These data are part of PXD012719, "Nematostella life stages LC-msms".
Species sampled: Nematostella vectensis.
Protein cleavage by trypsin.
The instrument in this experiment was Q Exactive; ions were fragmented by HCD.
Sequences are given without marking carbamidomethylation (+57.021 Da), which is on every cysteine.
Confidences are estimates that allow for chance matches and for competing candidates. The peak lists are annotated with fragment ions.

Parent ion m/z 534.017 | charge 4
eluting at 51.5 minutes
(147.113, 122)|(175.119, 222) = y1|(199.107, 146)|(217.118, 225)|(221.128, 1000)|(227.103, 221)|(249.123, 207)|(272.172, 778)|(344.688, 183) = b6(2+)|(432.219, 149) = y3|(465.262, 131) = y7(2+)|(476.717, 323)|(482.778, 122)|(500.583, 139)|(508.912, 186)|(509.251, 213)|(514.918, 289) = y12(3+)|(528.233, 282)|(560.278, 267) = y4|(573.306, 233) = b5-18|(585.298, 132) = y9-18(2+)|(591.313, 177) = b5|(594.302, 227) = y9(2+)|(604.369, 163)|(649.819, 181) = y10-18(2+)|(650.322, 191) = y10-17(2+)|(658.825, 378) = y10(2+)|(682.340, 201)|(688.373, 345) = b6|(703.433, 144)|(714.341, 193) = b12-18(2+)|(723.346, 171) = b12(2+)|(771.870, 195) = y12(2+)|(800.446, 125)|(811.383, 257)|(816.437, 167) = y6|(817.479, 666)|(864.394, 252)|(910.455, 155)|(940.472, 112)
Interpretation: FKEVSPEEEELQKQQER
Estimated confidence: 99%
PTMs: none; Calculated mass: 2132.0386 Da; Backbone bonds with an ion: 10 of 16; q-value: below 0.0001